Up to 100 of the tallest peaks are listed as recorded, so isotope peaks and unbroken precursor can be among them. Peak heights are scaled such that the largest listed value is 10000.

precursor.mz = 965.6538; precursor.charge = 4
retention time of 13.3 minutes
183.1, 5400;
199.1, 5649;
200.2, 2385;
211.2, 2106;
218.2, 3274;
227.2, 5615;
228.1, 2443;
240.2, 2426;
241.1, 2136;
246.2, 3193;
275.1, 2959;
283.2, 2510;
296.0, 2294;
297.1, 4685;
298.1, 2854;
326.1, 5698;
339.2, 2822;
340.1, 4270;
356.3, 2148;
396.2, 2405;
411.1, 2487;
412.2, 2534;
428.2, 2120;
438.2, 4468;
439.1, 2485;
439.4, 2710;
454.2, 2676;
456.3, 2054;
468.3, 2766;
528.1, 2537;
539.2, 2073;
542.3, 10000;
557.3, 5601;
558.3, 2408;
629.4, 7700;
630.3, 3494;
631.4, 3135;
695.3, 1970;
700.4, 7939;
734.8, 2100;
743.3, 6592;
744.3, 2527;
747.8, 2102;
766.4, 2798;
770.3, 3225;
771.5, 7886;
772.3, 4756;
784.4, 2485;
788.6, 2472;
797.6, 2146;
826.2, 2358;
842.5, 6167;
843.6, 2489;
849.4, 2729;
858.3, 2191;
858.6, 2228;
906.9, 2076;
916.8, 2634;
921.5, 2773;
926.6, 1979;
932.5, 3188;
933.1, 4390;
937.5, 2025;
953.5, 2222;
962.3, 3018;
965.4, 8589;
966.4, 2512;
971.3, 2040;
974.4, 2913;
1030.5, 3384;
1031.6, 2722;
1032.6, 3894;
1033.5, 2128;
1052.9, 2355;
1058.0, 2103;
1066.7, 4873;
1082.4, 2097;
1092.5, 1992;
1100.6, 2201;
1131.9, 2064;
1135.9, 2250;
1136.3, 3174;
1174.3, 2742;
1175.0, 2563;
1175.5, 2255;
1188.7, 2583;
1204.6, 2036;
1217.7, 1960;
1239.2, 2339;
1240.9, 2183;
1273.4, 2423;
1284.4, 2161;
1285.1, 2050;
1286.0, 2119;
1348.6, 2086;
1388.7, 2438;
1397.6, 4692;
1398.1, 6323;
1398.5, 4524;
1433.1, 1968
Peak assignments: y8 (743.3) | y6 (557.3) | a2 (183.1) | b10 (1066.7) | y28^2 (1397.6) | b3 (340.1) | y2 (218.2) | y3 (275.1) | y20^2 (974.4) | b7 (766.4) | b8-H2O or b16^2 (849.4) | y19^2 (916.8) | y8 13C (744.3) | y6 13C (558.3) | y9 (858.3) | y25^2 (1240.9) | y26^2 (1284.4) | b2 (211.2) | b20^2 (1058.0) | y22^2 (1082.4) | b21-H2O^2 or y33-H2O^3 (1092.5) | b6 (695.3) | y29^2 (1433.1)
First choice: LPEVQQATKAPESSDDSEDSSDSSSGSEEDGEGPQGAK plus a sodium ion in place of a proton (+21.982 Da), site not determined - 90%
Organism: Homo sapiens | Measured neutral mass: 3858.586 Da

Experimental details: Organism(s): Homo sapiens. The sample: strain: U2OS; material: cell lysate immunoprecipitate; treatment: neocarzinostatin; time: 30 min; antibody: S2P-RNAPII; extract: immunoprecipitation, on-bead digestion. enzyme=trypsin. Instrument: Orbitrap Fusion Lumos, HCD. Low-resolution MS/MS; allow 0.5 m/z on fragment masses.